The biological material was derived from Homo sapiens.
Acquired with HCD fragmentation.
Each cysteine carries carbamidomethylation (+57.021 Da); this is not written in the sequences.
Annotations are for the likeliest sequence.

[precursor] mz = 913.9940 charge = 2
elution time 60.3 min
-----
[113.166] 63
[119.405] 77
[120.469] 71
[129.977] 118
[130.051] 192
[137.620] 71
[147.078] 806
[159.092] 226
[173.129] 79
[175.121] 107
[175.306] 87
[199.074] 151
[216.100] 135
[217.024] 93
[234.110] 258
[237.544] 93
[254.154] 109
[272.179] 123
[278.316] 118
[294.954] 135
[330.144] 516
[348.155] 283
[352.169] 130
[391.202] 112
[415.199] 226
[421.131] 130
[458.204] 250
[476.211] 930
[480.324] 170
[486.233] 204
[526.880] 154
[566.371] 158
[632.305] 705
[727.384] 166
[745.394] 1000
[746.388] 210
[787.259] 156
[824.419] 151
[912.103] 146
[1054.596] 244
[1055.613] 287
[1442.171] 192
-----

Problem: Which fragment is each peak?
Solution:
147.08: y1 +Q
234.11: y2 +S
348.16: y4 +GG
476.21: y5 +Q
632.31: y7 +GV
745.39: y8 +L
1054.60: y11 +PVI
415.20: b3 +WLD
486.23: b4 +A
130.05: y1-NH3
216.10: y2-H2O
330.14: y4-H2O
458.20: y5-H2O
727.38: y8-H2O
272.18: a2
480.32: internal PVILG
159.09: W immonium

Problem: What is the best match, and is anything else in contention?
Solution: WLDASLSPVILGVQGGSQ
Confidence in the match: 99%